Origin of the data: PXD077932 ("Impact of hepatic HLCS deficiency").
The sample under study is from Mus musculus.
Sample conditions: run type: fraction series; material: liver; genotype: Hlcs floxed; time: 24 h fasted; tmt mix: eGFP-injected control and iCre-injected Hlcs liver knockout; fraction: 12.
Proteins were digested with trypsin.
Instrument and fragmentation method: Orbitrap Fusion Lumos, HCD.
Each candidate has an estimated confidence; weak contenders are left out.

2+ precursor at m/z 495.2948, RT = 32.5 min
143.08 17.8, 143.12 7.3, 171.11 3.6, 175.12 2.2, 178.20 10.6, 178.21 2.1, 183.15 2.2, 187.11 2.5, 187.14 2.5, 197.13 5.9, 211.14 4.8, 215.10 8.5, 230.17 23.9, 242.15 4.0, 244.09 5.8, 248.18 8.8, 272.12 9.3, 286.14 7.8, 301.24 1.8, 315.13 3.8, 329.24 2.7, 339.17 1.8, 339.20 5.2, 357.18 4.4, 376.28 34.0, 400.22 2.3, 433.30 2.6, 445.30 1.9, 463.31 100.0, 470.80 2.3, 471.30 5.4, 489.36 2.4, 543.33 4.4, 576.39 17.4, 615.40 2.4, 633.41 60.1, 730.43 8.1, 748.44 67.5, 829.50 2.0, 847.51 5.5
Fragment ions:
y(1) +K[+229.1629] 376.28
y(2) +S 463.31
y(3) +L 576.39
y(4) +G 633.41
y(5) +D 748.44
y(6) +V 847.51
b(2) +AA 143.08
b(3) +V 242.15
b(4) +D 357.18
y(2)-H2O 445.30
y(4)-H2O 615.40
y(5)-H2O 730.43
y(6)-H2O 829.50
b(4)-H2O 339.17
internal-AV-CO 143.12
internal-AV 171.11
internal-VD-CO 187.11
internal-VD 215.10
internal-VDG 272.12
internal-AVD 286.14
whole tag 230.17
Proposed sequence: AAVDGLSK[+229.1629] (very strong)
Modifications: a TMT 6/10/11-plex tag on K8
Calculated mass: 988.5756 Da
Bonds covered: 6 of 7
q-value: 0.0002
Protein match: Aminoacyl tRNA synthase complex-interacting multifunctional protein 2 (Aimp2, Q8R010)
Position in protein: 71-78
Taxon: Mus musculus